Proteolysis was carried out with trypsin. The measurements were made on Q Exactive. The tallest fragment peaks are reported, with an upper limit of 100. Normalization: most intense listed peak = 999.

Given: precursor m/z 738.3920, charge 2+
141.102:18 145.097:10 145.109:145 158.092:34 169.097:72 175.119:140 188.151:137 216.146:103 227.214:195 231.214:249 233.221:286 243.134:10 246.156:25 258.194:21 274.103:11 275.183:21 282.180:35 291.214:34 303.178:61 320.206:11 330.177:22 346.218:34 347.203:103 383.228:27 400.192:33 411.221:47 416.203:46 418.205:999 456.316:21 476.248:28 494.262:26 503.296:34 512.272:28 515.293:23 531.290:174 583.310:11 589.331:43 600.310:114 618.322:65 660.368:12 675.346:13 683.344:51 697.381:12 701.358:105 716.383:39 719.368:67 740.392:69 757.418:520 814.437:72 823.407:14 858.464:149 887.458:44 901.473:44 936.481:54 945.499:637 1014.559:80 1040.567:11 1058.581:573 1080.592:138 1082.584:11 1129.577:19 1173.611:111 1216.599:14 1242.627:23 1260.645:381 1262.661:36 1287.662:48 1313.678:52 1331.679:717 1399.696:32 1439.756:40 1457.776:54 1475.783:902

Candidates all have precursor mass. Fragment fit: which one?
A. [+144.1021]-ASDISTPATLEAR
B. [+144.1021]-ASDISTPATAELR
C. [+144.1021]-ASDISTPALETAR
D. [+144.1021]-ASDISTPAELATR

Option C, [+144.1021]-ASDISTPALETAR. The matched b and y ions number 17 for A, 16 for B, 20 for C and 18 for D.

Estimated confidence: 0.99
Ion assignments:
175.119 → y1
246.156 → y2
347.203 → y3
476.248 → y4
589.331 → y5
660.368 → y6
757.418 → y7
858.464 → y8
945.499 → y9
1058.581 → y10
1173.611 → y11
1260.645 → y12
216.146 → b1
303.178 → b2
418.205 → b3
531.290 → b4
618.322 → b5
719.368 → b6
887.458 → b8
1129.577 → b10
158.092 → y1-NH3
330.177 → y3-NH3
740.392 → y7-NH3
1040.567 → y10-H2O
1242.627 → y12-H2O
400.192 → b3-H2O
600.310 → b5-H2O
701.358 → b6-H2O
188.151 → a1
275.183 → a2
503.296 → a4
1475.783 → parent
141.102 → int. PA-CO
169.097 → int. PA
243.134 → int. LE
282.180 → int. PAL
383.228 → int. TPAL
411.221 → int. PALE
512.272 → int. PALET
583.310 → int. PALETA
145.109 → intact tag